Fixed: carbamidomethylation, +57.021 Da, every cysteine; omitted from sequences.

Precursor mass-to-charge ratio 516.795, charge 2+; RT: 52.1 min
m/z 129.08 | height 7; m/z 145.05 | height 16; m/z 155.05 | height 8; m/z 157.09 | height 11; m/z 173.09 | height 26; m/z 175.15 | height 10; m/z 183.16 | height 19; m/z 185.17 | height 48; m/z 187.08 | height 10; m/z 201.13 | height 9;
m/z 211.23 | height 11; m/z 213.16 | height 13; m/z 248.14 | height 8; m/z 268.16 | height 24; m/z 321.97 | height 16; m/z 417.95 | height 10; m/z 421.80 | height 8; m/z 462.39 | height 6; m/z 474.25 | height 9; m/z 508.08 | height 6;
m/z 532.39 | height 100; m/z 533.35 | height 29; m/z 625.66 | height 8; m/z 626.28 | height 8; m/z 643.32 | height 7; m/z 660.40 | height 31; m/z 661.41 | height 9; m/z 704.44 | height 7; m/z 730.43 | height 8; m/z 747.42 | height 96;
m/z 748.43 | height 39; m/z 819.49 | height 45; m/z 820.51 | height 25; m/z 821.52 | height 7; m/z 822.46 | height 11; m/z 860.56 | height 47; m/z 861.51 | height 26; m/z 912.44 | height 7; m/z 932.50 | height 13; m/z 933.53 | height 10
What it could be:
- ATLSQPLFR: favoured
- ATLSQPIFR: outside chance
Leucine and isoleucine cannot be told apart here.
Annotation (top candidate):
532.39  y4
747.42  y6
860.56  y7
748.43  y6 13C
660.40  y5
533.35  y4 13C
861.51  y7 13C
173.09  b2
268.16  b3-H2O
145.05  a2
157.09  y1-H2O
175.15  y1
661.41  y5 13C
155.05  b2-H2O
421.80  y7-H2O++
730.43  y6-NH3
643.32  y5-NH3

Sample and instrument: Enzyme used for proteolysis: trypsin. Fragmentation: HCD; instrument: Orbitrap Fusion. The fragment scans are low resolution (about ±0.5 m/z).